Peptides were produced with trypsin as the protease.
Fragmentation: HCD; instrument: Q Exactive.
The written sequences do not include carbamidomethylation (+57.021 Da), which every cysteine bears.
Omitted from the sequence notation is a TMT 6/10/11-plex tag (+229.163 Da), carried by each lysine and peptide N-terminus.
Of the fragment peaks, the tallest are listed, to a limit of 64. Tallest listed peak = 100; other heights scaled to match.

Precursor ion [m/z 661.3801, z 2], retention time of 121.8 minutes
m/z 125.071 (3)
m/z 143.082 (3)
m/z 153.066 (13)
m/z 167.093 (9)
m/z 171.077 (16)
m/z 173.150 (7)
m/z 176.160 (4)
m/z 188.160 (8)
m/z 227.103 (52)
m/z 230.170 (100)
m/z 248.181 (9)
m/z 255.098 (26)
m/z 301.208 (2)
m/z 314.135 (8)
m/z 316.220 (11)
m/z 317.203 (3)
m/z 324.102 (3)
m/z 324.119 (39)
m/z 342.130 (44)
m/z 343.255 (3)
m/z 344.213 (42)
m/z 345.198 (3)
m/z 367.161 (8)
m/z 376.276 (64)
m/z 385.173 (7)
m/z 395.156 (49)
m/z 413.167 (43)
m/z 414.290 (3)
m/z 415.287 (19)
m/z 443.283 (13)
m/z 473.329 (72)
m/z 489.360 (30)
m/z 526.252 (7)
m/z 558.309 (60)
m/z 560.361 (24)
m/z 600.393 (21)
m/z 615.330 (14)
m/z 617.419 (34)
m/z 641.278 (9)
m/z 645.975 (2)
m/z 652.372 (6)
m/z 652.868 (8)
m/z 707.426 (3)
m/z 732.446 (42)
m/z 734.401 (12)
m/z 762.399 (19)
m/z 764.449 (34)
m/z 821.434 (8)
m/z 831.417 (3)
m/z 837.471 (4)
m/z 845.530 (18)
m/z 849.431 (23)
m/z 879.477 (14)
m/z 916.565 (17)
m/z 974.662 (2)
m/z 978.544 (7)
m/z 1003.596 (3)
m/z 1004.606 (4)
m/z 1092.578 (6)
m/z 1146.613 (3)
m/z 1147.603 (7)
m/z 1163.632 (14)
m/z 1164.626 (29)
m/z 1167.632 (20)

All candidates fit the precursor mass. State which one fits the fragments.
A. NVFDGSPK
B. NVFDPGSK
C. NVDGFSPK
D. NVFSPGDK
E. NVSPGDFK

C fits best. Counting the matched b and y ions gives 9 for A, 5 for B, 13 for C, 5 for D and 5 for E.

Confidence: near certain
Peak annotations: y1 376.276; y2 473.329; y3 560.361; y4 707.426; y5 764.449; y6 879.477; y7 978.544; b1 344.213; b2 443.283; b3 558.309; b4 615.330; b5 762.399; b6 849.431; b6-H2O 831.417; a1 316.220; a2 415.287; a5 734.401; a6 821.434; prec-H2O²⁺ 652.372; prec-NH3²⁺ 652.868; intact tag 230.170